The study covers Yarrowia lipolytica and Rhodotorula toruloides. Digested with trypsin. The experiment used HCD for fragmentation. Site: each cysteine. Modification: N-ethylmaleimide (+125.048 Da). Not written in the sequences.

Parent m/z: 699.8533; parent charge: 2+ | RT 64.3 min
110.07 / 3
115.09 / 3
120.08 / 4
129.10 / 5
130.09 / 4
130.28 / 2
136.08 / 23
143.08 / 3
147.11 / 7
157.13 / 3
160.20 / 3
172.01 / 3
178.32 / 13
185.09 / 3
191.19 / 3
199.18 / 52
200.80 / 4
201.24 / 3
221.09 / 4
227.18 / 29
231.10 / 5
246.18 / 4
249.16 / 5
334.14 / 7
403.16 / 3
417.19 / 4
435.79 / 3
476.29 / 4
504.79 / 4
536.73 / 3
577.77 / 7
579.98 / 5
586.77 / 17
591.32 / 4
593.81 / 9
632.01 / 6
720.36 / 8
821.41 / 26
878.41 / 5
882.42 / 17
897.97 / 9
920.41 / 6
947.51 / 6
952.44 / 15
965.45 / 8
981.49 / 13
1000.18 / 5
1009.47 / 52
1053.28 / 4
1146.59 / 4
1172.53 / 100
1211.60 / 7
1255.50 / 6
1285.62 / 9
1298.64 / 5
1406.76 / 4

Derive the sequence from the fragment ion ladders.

A neutral mass of 1397.692 Da follows from the precursor at m/z 699.8533 with charge 2+.

The y ions, taken from the C-terminus, build up from water plus a proton (19.018):
y1 147.11: +128.09 = K
y2 246.18: +99.07 = V
y4 476.29: +230.11 = a mass that would fit E + T, or M + V
y5 591.32: +115.03 = D
y6 720.36: +129.04 = E
y7 821.41: +101.05 = T
y8 952.44: +131.03 = M
y9 1009.47: +57.03 = G
y10 1172.53: +163.06 = Y
y11 1285.62: +113.09 = L/I
End of the y ladder to MH+: 113.08 = L/I

Together the steps give LLYGMTED<230.11>VK, with each open stretch written as its mass. Each L may be isoleucine.

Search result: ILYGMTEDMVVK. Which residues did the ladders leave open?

The gap of 230.11 is MV, calculated 230.109.
Whole peptide: calculated 1397.693 Da, measured 1397.692.

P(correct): 0.99
Assignments:
y1-H2O 129.10
y1-NH3 130.09
immonium Y 136.08
y1 147.11
a2 199.18
internal-YG 221.09
b2 227.18
internal-TE 231.10
y2 246.18
y4 476.29
y10-H2O²⁺ 577.77
y10²⁺ 586.77
y5 591.32
y6 720.36
y7 821.41
y8 952.44
y9 1009.47
y10 1172.53
y11 1285.62